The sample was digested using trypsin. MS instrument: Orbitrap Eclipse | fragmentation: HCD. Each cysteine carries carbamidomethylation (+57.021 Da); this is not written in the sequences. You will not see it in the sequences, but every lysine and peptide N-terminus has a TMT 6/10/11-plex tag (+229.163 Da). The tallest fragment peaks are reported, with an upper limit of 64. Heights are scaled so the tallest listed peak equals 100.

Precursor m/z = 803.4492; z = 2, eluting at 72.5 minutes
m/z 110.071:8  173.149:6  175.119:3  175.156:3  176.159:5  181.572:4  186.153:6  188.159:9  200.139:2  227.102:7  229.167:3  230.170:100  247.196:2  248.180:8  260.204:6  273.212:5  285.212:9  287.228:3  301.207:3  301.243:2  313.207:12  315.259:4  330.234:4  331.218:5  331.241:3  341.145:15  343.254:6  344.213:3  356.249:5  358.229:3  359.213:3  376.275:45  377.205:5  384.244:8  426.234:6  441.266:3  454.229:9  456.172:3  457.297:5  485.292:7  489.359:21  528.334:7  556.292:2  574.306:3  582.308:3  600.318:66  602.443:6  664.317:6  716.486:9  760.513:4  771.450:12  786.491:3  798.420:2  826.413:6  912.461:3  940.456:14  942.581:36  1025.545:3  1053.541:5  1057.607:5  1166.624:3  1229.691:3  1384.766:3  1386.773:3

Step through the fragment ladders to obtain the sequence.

Precursor (2+) at m/z 803.4492: neutral mass 1604.884 Da.

In the y series, reading runs from the C-terminus and begins at water plus a proton (19.018):
y1 376.275: +357.257 = K(+229.16)
y2 489.359: +113.084 = L/I
y3 602.443: +113.084 = L/I
y4 716.486: +114.043 = N
y6 942.581: +226.095 = a gap that could be E + P
y7 1057.607: +115.026 = D
y9 1229.691: +172.084 = a gap that could be A + T
Remainder from the last y ion to MH+: 376.20 = M(+15.99) with the terminal +229.16

For the b series, read from the N-terminus and start from a proton (1.007):
b1 377.205: +376.198 = M(+15.99) with the terminal +229.16
b? 664.317: +287.112 = a gap that could be T + W

That gives M[+15.9949][gap 172.084]D[gap 226.095]NLLK; these steps do not settle the rest. L is written for L/I.

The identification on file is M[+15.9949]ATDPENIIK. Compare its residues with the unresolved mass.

AT weighs 172.085, for the gap of 172.084.
PE weighs 226.095, for the gap of 226.095.
Total: 1604.885 Da calculated, 1604.884 Da from the precursor.

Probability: 99%
Marked peaks: 230.170: tag ion, 341.145: PEN internal, 376.275: y1, 377.205: b1, 384.244: b2-64, 454.229: PENI internal, 456.172: DPEN internal, 485.292: b3-64, 489.359: y2, 600.318: b4-64, 602.443: y3, 664.317: b4, 716.486: y4, 771.450: parent-64^2, 826.413: b6-64, 940.456: b7-64, 942.581: y6, 1053.541: b8-64, 1057.607: y7, 1166.624: b9-64, 1229.691: y9